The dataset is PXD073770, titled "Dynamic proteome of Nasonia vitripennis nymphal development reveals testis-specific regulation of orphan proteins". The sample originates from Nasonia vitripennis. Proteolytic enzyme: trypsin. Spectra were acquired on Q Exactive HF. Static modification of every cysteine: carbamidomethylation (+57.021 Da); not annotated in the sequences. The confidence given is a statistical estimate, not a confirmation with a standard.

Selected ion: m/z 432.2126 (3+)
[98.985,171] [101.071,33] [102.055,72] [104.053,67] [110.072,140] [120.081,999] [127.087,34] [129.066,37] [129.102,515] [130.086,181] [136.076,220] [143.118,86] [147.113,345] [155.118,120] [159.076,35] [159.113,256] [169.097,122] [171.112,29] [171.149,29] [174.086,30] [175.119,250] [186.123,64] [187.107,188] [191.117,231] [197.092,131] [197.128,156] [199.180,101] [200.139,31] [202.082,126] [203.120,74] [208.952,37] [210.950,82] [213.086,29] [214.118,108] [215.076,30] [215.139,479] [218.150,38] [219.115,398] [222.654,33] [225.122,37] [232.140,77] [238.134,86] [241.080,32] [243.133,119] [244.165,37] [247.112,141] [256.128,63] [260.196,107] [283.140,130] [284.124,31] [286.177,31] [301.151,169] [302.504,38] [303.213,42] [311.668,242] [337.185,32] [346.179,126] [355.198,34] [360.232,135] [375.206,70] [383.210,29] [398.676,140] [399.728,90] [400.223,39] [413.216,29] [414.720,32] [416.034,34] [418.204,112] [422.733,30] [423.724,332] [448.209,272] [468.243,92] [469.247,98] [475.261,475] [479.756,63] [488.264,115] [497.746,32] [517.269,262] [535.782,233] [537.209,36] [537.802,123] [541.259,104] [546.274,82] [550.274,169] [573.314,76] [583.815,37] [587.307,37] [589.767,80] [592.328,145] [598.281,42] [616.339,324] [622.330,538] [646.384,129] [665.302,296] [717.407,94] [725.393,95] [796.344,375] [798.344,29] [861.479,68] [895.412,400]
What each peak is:
ion	m/z
imm M	104.053
y1-H2O+	129.102
y1-NH3+	130.086
y1+	147.113
a2+	186.123
b2-NH3+	197.092
b2+	214.118
b3-H2O+	283.140
b3-NH3+	284.124
internal SVV	286.177
b3+	301.151
y2+	303.213
y6++	398.676
b4+	400.223
y7++	448.209
y8++	497.746
y9++	541.259
y4+	550.274
y10-NH3++	589.767
y10++	598.281
y5+	665.302
y6+	796.344
y7+	895.412
Best hit: VNSVVMDSCRK
Posterior probability: 0.99
Molecular formula: C51H91N17O18S2
Monoisotopic mass: 1293.6169 Da
Mass error: -0.7 ppm
Matched intensity: 28%
Bonds covered: 9 of 10
Order not shown by the fragments: S8-C9
Looks chimeric with: M(ox)VVVGEGR, 2+, precursor 431.73. Ions: y1+ 175.119, y2+ 232.140, b2+ 247.112, b3+ 346.179, y4+ 418.204, y5+ 517.269, y6+ 616.339